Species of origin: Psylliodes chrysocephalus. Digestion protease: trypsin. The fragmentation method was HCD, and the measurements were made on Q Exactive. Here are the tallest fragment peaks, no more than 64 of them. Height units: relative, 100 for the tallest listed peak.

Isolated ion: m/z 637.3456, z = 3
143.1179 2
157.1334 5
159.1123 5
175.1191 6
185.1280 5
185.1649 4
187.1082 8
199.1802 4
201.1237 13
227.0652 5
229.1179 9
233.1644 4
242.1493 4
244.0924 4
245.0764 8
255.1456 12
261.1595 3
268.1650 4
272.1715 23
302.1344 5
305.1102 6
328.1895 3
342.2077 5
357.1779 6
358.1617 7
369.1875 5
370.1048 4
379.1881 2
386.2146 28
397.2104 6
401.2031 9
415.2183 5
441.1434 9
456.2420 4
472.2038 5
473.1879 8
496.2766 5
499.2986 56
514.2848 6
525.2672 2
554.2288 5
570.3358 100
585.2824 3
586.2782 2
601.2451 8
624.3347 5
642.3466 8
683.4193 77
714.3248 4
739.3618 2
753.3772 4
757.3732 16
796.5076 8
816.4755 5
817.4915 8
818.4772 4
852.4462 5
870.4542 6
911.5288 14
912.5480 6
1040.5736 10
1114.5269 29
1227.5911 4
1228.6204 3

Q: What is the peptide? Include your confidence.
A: {"VSVDLQDIEDILALNPR": "99%"}

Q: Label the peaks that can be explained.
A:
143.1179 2 n/a
157.1334 5 internal LA-CO
159.1123 5 a2
175.1191 6 y1
185.1280 5 internal LA
185.1649 4 n/a
187.1082 8 b2
199.1802 4 n/a
201.1237 13 internal DL-CO
227.0652 5 internal ED-H2O
229.1179 9 internal DL
233.1644 4 n/a
242.1493 4 internal LQ
244.0924 4 internal QD
245.0764 8 internal ED
255.1456 12 y2-NH3
261.1595 3 n/a
268.1650 4 b3-H2O
272.1715 23 y2
302.1344 5 internal SVD
305.1102 6 n/a
328.1895 3 internal VDL
342.2077 5 n/a
357.1779 6 internal DLQ
358.1617 7 internal DIE
369.1875 5 y3-NH3
370.1048 4 n/a
379.1881 2 n/a
386.2146 28 y3
397.2104 6 n/a
401.2031 9 b4
415.2183 5 internal SVDL
441.1434 9 n/a
456.2420 4 internal VDLQ
472.2038 5 internal DLQD
473.1879 8 internal DIED
496.2766 5 b5-H2O
499.2986 56 y4
514.2848 6 b5
525.2672 2 n/a
554.2288 5 n/a
570.3358 100 y5
585.2824 3 n/a
586.2782 2 n/a
601.2451 8 n/a
624.3347 5 b6-H2O
642.3466 8 b6
683.4193 77 y6
714.3248 4 n/a
739.3618 2 b7-H2O
753.3772 4 n/a
757.3732 16 b7
796.5076 8 y7
816.4755 5 n/a
817.4915 8 n/a
818.4772 4 n/a
852.4462 5 b8-H2O
870.4542 6 b8
911.5288 14 y8
912.5480 6 n/a
1040.5736 10 y9
1114.5269 29 b10
1227.5911 4 n/a
1228.6204 3 n/a

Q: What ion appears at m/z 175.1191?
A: What appears at m/z 175.1191 is y1, namely the last residue (R), charge 1+.